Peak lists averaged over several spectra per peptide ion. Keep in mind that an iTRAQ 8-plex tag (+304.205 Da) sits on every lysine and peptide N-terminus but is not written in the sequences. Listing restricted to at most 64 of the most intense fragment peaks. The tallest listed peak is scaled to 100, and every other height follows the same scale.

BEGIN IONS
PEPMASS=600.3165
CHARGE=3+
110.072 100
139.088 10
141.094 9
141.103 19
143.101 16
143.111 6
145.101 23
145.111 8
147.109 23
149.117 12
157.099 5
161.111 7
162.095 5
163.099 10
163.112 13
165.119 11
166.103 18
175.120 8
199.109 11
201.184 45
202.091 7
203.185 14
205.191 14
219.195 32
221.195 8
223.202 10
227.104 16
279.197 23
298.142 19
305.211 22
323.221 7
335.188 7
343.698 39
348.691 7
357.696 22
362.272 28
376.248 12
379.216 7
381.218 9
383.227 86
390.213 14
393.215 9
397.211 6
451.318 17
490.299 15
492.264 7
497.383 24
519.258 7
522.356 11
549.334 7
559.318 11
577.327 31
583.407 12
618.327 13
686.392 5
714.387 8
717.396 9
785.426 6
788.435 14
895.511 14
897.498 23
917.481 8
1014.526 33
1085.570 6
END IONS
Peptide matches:
  ANSHAPEAVVEGASR - 0.99
Modifications: only the fixed ones; Formula: C68[13C]7H123N24[15N]O26; Theoretical neutral mass: 1797.9276 Da; Share of listed intensity explained: 37%; Backbone bonds with an ion: 12 of 14; Stretches of unproven order: G12-S14
Peaks accounted for:
  110.072 imm H
  1014.526 y10
  577.327 b3
  305.211 whole tag
  357.696 b4(2+)
  298.142 internal-APE
  490.299 b2
  788.435 y8
  390.213 y4
  618.327 y6
  376.248 b1
  559.318 b3-18
  393.215 b5(2+)
  717.396 y7
  175.120 y1
  714.387 b4
  917.481 y9
  519.258 y5
  549.334 a3
  348.691 b4-18(2+)
  1085.570 y11
  785.426 b5
  397.211 internal-PEAV
  686.392 a4

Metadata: The biological material was derived from Escherichia coli. The spectra were recorded with HCD fragmentation.